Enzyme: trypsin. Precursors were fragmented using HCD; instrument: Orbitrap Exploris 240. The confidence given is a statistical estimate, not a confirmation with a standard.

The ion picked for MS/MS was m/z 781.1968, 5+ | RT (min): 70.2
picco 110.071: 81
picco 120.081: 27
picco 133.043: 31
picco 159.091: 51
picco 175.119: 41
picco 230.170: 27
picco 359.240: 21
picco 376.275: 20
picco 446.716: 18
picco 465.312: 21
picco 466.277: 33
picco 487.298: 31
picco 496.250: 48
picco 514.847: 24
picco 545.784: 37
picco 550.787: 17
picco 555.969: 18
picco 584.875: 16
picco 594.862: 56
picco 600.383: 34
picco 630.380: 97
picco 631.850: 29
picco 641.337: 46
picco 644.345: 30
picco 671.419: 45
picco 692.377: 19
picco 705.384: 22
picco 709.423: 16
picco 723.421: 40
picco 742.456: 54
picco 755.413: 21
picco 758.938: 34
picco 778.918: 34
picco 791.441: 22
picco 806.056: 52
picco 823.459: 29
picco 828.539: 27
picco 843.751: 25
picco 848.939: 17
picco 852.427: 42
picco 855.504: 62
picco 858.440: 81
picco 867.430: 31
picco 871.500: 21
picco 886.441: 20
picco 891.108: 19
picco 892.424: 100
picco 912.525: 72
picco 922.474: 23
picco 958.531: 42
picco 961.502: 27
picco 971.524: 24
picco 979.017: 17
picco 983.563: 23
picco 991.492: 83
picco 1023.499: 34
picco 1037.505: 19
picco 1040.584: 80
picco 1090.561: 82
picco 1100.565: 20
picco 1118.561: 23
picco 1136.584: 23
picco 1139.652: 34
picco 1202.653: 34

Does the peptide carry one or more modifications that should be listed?
The answer is yes: a TMT 6/10/11-plex tag on the N-terminus and carbamidomethylation on C26.

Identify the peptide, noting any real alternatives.
(+229.16)-LADDVDLEQVANETHGHVGADLAALC(+57.02)SEAALQAIR [firm, 99%]

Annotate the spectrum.
175.119 = y1, 359.240 = y3, 487.298 = y4, 600.383 = y5, 671.419 = y6, 742.456 = y7, 871.500 = y8, 958.531 = y9, 1118.561 = y10, 644.345 = b4, 858.440 = b6, 971.524 = b7, 1100.565 = b8, 1037.505 = b17++, 806.056 = b21+++, 843.751 = b22+++, 867.430 = b23+++, 891.108 = b24+++, 110.071 = immonium H, 133.043 = immonium C(cam), 230.170 = cleaved tag
Further peaks fit a co-eluting peptide: (+229.16)-K(+229.16)GATLVC(+57.02)AWAEEGADALGPDGQLLHSDAFPPPR, 5+, precursor 781.81. Ions: 466.277 = y4, 886.441 = y8, 1023.499 = y9, 1136.584 = y10